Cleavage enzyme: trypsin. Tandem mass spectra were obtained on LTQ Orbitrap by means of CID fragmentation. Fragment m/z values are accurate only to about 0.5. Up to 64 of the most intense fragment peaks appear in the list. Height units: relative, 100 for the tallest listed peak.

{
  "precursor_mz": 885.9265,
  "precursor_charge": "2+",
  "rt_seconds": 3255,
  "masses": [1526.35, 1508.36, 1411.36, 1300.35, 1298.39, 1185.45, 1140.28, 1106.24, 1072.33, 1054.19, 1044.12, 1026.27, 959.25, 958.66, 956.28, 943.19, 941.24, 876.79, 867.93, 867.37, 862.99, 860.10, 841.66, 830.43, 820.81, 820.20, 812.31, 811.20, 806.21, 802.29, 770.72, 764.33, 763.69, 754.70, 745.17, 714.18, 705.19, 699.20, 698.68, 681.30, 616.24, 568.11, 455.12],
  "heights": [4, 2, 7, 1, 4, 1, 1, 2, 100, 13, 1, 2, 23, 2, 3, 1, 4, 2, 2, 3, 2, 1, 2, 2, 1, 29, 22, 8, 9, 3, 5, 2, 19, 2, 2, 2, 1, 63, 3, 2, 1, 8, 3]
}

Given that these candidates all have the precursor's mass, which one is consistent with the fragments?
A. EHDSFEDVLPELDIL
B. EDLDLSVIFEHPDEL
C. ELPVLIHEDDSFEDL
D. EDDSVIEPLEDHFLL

Best fit: A

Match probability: 99%
Marked peaks: [(699.20, "y6"), (812.31, "y7"), (745.17, "b6"), (959.25, "b8"), (1072.33, "b9"), (1298.39, "b11"), (1411.36, "b12"), (763.69, "b13^2"), (820.20, "b14^2"), (455.12, "y4-18"), (681.30, "y6-18"), (941.24, "b8-18"), (1054.19, "b9-18"), (754.70, "b13-18^2"), (811.20, "b14-18^2")]